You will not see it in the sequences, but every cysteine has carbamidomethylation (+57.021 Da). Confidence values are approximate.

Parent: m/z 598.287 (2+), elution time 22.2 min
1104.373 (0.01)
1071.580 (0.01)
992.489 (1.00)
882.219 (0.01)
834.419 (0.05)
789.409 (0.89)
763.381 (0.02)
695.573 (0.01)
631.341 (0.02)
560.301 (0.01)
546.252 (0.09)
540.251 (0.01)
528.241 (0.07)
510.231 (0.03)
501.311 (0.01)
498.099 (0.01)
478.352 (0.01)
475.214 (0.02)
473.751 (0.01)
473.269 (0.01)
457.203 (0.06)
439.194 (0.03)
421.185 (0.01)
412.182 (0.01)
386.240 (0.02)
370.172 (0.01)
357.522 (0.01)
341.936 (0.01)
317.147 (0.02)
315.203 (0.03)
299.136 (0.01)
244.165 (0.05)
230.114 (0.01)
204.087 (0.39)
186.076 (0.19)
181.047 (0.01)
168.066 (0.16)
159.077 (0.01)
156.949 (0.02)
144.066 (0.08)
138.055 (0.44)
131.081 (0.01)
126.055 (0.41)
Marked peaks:
244.165 → y2 +PK
315.203 → y3 +A
386.240 → y4 +A
473.269 → y5 +S
560.301 → y6 +S
631.341 → y7 +A
159.077 → b2 +SA
230.114 → b3 +A
317.147 → b4 +S
475.214 → b6 +SA
546.252 → b7 +A
299.136 → b4-H2O
457.203 → b6-H2O
528.241 → b7-H2O
131.081 → a2
138.055 → HexNAc fragment oxonium
144.066 → HexNAc fragment oxonium
168.066 → HexNAc-2H2O oxonium
186.076 → HexNAc-H2O oxonium
204.087 → HexNAc oxonium
789.409 → Y0
992.489 → Y1
Leading candidate: SAASSAAPK plus O-linked sugar of composition HexNAc2 (+406.159 Da), site not determined (confidence 90%)

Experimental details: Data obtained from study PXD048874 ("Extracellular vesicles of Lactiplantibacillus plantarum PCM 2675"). EVs from cells on MRS agar by differential centrifugation; 20 µg protein in SDS Tris buffer, sonicated, TCA precipitated, Trypsin/Lys-C digested; nanoLC (UltiMate 3000) with Q Exactive HF, data-dependent MS/MS. Sample conditions: organism: Lactiplantibacillus plantarum; strain: PCM 2675; material: extracellular vesicles; medium: MRS agar. The sample was digested using trypsin. The data come from Q Exactive HF.